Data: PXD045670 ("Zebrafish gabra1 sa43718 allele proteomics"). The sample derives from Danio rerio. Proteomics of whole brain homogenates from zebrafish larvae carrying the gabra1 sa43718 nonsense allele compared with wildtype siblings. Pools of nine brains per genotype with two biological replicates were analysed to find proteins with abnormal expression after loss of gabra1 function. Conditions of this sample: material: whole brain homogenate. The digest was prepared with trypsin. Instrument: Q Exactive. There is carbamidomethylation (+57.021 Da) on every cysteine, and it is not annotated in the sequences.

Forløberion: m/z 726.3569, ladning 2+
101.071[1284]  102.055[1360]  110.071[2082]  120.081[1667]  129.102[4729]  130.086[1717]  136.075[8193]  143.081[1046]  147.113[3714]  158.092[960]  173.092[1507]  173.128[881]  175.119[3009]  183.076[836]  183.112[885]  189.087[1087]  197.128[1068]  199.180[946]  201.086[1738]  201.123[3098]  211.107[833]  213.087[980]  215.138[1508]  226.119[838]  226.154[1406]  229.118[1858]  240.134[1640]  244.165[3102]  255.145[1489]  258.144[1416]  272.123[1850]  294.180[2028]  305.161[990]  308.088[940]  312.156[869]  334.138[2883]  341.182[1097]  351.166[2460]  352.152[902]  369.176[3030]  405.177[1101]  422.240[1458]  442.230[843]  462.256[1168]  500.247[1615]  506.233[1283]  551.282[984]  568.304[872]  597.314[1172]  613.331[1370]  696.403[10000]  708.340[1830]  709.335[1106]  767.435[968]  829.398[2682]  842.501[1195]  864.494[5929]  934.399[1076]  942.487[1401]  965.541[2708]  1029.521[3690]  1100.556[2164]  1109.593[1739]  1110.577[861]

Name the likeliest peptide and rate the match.
STYASLSELHSEK
ID confidence: 0.99

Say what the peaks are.
y1 at 147.113; y4 at 500.247; y5 at 613.331; y7 at 829.398; y8 at 942.487; y9 at 1029.521; y10 at 1100.556; b2 at 189.087; b3 at 352.152; y1-H2O at 129.102; y1-NH3 at 130.086; y2-H2O at 258.144; b3-H2O at 334.138; b4-H2O at 405.177; immonium E at 102.055; immonium H at 110.071; immonium Y at 136.075

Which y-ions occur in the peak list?
y1, y4, y5, y7, y8, y9 and y10.

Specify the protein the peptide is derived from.
Hemoglobin beta embryonic-3 (hbbe3, Q5BLF6), residues 84 to 96.

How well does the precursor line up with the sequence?
Error in ppm: +3.6 (calculated m/z 726.3543).